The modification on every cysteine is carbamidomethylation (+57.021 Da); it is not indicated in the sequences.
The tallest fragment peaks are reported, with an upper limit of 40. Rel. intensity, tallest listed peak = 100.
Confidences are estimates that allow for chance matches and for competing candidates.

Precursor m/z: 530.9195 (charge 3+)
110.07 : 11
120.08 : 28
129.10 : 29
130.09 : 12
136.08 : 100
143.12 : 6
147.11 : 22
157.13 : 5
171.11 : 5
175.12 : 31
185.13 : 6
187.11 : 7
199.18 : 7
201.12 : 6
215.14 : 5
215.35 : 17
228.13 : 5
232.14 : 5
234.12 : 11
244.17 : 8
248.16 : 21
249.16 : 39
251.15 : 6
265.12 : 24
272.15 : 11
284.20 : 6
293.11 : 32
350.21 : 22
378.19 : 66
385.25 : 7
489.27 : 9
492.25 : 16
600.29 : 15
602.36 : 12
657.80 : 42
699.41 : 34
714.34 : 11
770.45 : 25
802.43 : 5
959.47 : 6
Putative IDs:
- YLDTDLDPDRPDR | 99%
Mods: none | Explained intensity: 45% | Bonds covered: 7 of 12 | Order taken from the database: T4-D5, L6-D7, P8-D9, R10-D12
Peak assignments: y1 = 175.12; y4++ = 272.15; y6++ = 378.19; y8++ = 492.25; y10++ = 600.29; y11++ = 657.80; y12++ = 714.34; a2 = 249.16; imm(Y) = 136.08

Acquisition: Enzyme: trypsin. Tandem mass spectra were obtained on Q Exactive HF-X by means of HCD fragmentation.